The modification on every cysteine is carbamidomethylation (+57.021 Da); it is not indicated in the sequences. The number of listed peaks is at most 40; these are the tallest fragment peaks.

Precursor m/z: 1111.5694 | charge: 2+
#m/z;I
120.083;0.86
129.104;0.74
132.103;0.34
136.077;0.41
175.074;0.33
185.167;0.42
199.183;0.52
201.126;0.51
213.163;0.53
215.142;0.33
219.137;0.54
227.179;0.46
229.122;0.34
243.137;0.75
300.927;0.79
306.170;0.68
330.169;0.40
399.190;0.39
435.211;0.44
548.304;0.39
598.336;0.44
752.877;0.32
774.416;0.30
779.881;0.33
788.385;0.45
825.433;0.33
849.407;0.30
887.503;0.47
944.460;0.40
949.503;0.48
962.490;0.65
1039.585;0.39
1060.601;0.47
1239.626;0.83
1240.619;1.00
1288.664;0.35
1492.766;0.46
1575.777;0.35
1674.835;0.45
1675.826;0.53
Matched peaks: 120.083 is imm(F); 306.170 is y3; 962.490 is b8; 219.137 is y2; 1675.826 is b15 M+1; 201.126 is y2-18; 1674.835 is b15; 788.385 is b14(2+); 435.211 is y4; 330.169 is ETV internal; 548.304 is y5; 1575.777 is b14; 132.103 is y1; 779.881 is b14-17(2+); 752.877 is b13(2+)
Putative IDs:
* IKEFDETVLNDEAAVIESSI [good]
PTMs: none
Chemical formula: C97H156N22O37
Theoretical neutral mass: 2221.1002 Da
Backbone bonds with an ion: 8 of 19
Protein: L-cystine uptake protein TcyP (RAK27_02330, A0AAW9JPJ7)
Protein positions: 444-463
Organism: Carnobacterium maltaromaticum
Neutral mass: 2221.124 Da

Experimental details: Sample details: material: bacterial cells; medium: meat simulation medium; time: exponential growth phase. Cleaved with trypsin. Recorded with HCD fragmentation (instrument: Q Exactive HF-X).